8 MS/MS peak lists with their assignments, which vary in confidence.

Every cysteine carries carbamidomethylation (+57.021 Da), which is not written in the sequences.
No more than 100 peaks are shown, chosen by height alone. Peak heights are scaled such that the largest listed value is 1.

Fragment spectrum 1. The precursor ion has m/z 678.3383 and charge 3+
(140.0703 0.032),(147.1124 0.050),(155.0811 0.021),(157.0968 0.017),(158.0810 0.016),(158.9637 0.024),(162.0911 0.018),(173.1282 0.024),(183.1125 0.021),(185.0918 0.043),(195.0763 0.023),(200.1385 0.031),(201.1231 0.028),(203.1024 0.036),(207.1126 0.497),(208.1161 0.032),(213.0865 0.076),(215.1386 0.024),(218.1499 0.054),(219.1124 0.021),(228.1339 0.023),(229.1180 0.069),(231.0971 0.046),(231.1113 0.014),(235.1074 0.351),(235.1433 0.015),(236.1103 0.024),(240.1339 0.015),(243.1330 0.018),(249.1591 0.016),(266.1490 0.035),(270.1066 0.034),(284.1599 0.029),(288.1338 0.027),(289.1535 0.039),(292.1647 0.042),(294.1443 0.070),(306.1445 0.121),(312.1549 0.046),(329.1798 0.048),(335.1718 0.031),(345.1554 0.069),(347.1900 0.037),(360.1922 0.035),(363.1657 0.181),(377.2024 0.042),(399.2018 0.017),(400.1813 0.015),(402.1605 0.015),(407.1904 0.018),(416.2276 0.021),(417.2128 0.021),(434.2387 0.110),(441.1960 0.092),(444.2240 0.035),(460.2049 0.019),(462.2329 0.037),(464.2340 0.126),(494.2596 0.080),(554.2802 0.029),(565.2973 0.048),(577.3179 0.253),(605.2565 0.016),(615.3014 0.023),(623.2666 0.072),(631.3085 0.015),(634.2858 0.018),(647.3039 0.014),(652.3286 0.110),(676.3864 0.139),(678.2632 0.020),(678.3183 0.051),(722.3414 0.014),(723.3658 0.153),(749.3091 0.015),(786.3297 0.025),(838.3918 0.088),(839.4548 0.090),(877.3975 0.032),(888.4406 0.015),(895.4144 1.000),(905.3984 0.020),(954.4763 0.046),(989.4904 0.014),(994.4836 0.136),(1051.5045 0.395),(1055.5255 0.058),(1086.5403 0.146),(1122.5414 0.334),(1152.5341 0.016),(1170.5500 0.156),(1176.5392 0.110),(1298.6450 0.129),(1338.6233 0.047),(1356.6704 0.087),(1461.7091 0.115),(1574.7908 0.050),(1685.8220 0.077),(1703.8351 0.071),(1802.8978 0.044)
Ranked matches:
1) ETVEIYKDTDYVLSTEK | confident
Mods: none; Calculated monoisotopic mass: 2031.9888 Da; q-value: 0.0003; Precursor neutral mass: 2031.993 Da
Labelled peaks: y5 577.3179; y10 1170.5500; y6 676.3864; y11 1298.6450; y4 464.2340; y12 1461.7091; b10-H2O 1176.5392; b4-H2O 441.1960; y7 839.4548; y14-H2O 1685.8220; b2-H2O 213.0865; y14 1703.8351; y9 1055.5255; y13 1574.7908; y1 147.1124; b3-H2O 312.1549; y8 954.4763; b2 231.0971; y15 1802.8978; y3 377.2024; a2 203.1024; b5-H2O 554.2802; int(KDTD) 460.2049; int(YKD) 407.1904; y10-H2O 1152.5341

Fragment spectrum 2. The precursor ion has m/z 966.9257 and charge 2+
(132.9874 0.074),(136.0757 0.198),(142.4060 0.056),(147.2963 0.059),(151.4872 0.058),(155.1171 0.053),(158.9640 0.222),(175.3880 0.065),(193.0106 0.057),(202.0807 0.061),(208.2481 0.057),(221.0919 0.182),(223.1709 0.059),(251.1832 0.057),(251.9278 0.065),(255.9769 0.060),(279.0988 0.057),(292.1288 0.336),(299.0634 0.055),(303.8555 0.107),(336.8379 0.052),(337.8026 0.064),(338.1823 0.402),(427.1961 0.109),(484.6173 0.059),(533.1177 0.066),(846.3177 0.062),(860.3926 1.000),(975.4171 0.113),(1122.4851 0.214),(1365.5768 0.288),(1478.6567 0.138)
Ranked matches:
1) YGAYLNEFDPYFDYR | confident
Mods: none; Calculated monoisotopic mass: 1931.8366 Da; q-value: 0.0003; Precursor neutral mass: 1931.837 Da
Labelled peaks: y6 860.3926; y2 338.1823; b3 292.1288; y10 1365.5768; y8 1122.4851; imm Y 136.0757; b2 221.0919; y11 1478.6567; y7 975.4171; int(DY) 279.0988

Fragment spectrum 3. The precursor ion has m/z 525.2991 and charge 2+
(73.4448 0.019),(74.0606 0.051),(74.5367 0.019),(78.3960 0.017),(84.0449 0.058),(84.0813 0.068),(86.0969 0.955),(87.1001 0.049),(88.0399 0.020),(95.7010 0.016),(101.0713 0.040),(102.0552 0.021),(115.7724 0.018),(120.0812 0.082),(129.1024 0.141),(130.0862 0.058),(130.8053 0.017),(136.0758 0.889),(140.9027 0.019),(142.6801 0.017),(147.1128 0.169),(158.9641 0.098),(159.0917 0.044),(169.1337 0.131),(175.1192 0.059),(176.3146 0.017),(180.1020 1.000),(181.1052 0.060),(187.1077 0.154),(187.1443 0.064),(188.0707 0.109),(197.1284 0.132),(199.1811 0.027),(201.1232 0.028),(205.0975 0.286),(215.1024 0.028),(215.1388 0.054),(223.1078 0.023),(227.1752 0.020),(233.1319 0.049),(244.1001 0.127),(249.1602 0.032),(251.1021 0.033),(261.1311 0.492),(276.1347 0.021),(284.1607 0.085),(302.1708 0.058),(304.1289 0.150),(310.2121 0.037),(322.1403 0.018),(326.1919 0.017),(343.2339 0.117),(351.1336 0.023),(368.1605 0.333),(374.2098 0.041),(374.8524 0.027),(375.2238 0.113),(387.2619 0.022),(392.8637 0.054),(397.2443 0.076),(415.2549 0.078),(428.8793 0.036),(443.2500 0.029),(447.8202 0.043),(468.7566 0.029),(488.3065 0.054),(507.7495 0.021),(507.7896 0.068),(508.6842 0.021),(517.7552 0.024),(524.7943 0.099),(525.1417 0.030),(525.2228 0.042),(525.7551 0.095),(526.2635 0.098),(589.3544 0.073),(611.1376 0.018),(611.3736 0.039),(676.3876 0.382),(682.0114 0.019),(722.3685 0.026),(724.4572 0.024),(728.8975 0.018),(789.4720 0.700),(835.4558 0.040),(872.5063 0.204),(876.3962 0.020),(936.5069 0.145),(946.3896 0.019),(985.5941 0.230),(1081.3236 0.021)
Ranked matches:
1) LM[Oxidation]LSTLIDK | confident
Mods: oxidation on M2; Calculated monoisotopic mass: 1048.5838 Da; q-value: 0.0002; Precursor neutral mass: 1048.584 Da
Labelled peaks: imm L/I 86.0969; y7 789.4720; y6 676.3876; y8-CH4SO 872.5063; y1 147.1128; y8 936.5069; y1-H2O 129.1024; b2-CH4SO 197.1284; y3 375.2238; int(LST-H2O) 284.1607; int(LSTL) 415.2549; b4-CH4SO 397.2443; y5 589.3544; imm K-NH3 84.0813; int(LST) 302.1708; y1-NH3 130.0862; y4 488.3065; imm T 74.0606; imm L/I isotope 87.1001; a2 233.1319; b3 374.2098; b6-CH4SO 611.3736; b3-CH4SO 310.2121; int(TLID) 443.2500; y8 2+ 468.7566; b7-CH4SO 724.4572; imm D 88.0399

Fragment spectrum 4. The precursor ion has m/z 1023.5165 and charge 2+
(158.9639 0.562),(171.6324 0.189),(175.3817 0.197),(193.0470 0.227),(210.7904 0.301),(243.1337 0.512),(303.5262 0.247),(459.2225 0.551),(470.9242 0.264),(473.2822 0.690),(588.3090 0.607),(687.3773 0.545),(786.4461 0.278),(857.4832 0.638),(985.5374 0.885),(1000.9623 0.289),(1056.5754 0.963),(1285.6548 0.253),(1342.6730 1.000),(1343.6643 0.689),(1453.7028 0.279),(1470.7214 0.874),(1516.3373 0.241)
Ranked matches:
1) LEFSVQGNDAQAVVDALNR | confident
Mods: none; Calculated monoisotopic mass: 2045.0178 Da; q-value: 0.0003; Precursor neutral mass: 2045.018 Da
Labelled peaks: y13 1342.6730; y10 1056.5754; y9 985.5374; y14 1470.7214; y4 473.2822; y8 857.4832; y5 588.3090; b4-H2O 459.2225; y6 687.3773; b2 243.1337; y14-NH3 1453.7028; y7 786.4461; y12 1285.6548

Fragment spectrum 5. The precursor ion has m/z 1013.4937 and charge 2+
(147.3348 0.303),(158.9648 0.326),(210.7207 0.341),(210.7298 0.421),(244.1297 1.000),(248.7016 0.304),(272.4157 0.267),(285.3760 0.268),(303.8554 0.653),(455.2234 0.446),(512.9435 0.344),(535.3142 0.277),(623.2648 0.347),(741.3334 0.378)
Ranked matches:
1) ANTTM[Oxidation]EIPVLLEENPNPQ | possible
Precursor neutral mass: 2024.973 Da
Labelled peaks: y2 244.1297; y4 455.2234

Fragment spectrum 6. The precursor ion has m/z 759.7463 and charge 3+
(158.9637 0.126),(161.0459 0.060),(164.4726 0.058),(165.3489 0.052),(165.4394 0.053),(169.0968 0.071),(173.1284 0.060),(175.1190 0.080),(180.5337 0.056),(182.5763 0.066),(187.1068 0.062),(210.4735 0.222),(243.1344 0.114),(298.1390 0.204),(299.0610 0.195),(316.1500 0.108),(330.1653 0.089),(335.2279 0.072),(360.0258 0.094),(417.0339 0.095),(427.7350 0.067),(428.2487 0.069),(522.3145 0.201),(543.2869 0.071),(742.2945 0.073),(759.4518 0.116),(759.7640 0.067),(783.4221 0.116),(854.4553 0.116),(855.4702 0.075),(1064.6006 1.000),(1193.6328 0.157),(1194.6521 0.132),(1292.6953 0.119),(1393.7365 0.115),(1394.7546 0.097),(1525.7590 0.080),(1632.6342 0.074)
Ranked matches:
1) VSELEGGVITVEPLANFPHIR | confident
Mods: none; Calculated monoisotopic mass: 2276.2165 Da; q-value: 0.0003; Precursor neutral mass: 2276.217 Da
Labelled peaks: y9 1064.6006; b3-H2O 298.1390; y4 522.3145; y10 1193.6328; y11 1292.6953; y6 783.4221; y7 854.4553; y12 1393.7365; int(EL) 243.1344; b3 316.1500; int(SEL) 330.1653; y1 175.1190; int(PLANF) 543.2869; b2-H2O 169.0968; y7 2+ 427.7350; b2 187.1068

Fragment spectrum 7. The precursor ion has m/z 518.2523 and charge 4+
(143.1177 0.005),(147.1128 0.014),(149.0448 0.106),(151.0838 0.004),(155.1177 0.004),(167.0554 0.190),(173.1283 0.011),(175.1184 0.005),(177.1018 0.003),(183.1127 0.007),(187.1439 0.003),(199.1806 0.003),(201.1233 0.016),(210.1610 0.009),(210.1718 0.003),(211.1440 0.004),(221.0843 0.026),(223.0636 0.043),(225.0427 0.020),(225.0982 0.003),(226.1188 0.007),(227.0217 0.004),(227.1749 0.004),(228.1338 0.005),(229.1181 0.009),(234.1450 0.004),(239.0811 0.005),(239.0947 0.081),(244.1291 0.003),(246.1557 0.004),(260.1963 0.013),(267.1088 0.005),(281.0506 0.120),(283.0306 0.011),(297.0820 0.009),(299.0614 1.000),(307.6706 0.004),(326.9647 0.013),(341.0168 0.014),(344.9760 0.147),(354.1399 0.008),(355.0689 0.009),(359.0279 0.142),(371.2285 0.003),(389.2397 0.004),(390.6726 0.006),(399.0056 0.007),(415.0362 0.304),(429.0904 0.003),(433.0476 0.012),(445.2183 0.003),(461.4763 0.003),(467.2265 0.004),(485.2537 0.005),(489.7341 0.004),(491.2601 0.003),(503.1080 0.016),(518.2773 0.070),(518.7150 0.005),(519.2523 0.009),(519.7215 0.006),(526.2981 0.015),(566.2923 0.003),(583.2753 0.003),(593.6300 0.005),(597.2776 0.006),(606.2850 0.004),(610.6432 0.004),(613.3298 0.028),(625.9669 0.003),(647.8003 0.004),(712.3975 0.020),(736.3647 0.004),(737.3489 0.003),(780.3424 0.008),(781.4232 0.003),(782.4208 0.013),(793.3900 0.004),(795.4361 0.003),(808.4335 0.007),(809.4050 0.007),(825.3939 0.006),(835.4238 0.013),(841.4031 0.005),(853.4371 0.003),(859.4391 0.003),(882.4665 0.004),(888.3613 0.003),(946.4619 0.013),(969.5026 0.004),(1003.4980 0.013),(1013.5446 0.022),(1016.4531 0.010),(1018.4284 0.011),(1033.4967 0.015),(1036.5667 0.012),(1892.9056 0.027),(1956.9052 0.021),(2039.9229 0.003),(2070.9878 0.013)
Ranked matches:
1) IDKM[Oxidation]KEEFSSM[Oxidation]VSHELK | probable
Mods: oxidation on M4 and oxidation on M11; Calculated monoisotopic mass: 2068.9809 Da; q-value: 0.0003; Precursor neutral mass: 2068.980 Da
Labelled peaks: y5 613.3298; y16-CH4SO 1892.9056; y16 1956.9052; y6 712.3975; a2 201.1233; y4 526.2981; y9 1033.4967; y1 147.1128; y2 260.1963; y8 946.4619; b2 229.1181; b10-H2O 2+ 597.2776; b10 2+ 606.2850; b5-H2O 2+ 307.6706; y3 389.2397; y8-CH4SO 882.4665; y9-CH4SO 969.5026; y3-H2O 371.2285; y7-CH4SO 795.4361; y7 859.4391

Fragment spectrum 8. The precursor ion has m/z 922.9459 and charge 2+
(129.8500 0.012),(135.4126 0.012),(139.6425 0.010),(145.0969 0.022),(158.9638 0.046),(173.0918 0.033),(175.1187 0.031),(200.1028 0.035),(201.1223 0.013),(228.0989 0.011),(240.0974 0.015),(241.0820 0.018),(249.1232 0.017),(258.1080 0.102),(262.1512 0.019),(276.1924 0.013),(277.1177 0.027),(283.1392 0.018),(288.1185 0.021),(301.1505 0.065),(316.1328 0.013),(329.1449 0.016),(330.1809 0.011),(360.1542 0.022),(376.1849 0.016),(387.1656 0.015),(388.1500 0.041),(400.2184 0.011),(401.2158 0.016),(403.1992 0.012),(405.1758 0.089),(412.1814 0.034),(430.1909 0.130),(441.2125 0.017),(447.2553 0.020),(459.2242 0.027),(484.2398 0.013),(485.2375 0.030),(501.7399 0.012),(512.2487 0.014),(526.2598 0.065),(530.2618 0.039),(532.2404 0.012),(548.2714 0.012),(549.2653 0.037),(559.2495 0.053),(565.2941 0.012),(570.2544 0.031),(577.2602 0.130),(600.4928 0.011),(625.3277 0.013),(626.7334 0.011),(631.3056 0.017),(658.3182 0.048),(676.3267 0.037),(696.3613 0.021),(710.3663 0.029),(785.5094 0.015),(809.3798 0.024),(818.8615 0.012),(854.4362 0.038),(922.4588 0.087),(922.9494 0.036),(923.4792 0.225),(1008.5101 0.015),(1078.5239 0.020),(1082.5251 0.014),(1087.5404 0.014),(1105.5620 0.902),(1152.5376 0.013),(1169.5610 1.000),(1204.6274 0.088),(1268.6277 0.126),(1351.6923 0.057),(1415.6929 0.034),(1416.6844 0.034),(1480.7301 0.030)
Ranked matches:
1) TAQEFVPAM[Oxidation]SAAVTYSR | confident
Mods: oxidation on M9; Calculated monoisotopic mass: 1843.8774 Da; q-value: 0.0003; Precursor neutral mass: 1843.877 Da
Labelled peaks: y11 1169.5610; y11-CH4SO 1105.5620; b4 430.1909; b5 577.2602; y12 1268.6277; int(QE) 258.1080; int(QEF) 405.1758; y12-CH4SO 1204.6274; b3 301.1505; y4 526.2598; y13-CH4SO 1351.6923; b5-H2O 559.2495; b6-H2O 658.3182; y8 854.4362; a5 549.2653; b6 676.3267; parent 2+ 922.9494; int(AQ) 200.1028; y13 isotope 1416.6844; b4-H2O 412.1814; y13 1415.6929; b2 173.0918; y1 175.1187; y14-CH4SO 1480.7301; int(EF) 277.1177; a2 145.0969; y6 696.3613; y2 262.1512; b3-H2O 283.1392; int(EF-CO) 249.1232; int(AQE) 329.1449; int(EFV) 376.1849; y10-CH4SO 1008.5101; int(QEF-H2O) 387.1656; int(QE-H2O) 240.0974; y11-NH3 1152.5376; int(PAM[Oxidation]) 316.1328; y5 625.3277; int(VT) 201.1223

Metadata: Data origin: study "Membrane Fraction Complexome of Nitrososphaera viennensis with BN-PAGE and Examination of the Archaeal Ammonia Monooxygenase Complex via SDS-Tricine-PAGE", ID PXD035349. Material from Nitrososphaera viennensis EN76 was analysed. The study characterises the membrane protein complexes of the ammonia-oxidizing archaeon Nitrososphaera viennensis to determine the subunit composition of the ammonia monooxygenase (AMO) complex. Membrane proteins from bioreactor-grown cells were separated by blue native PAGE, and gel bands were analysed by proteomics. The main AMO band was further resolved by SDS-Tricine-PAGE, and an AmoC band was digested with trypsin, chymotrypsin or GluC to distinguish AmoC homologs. Digested with trypsin. Mass spectrometer used: Q Exactive HF. Fragment m/z values are singly charged equivalents where a charge could be assigned, and as recorded otherwise.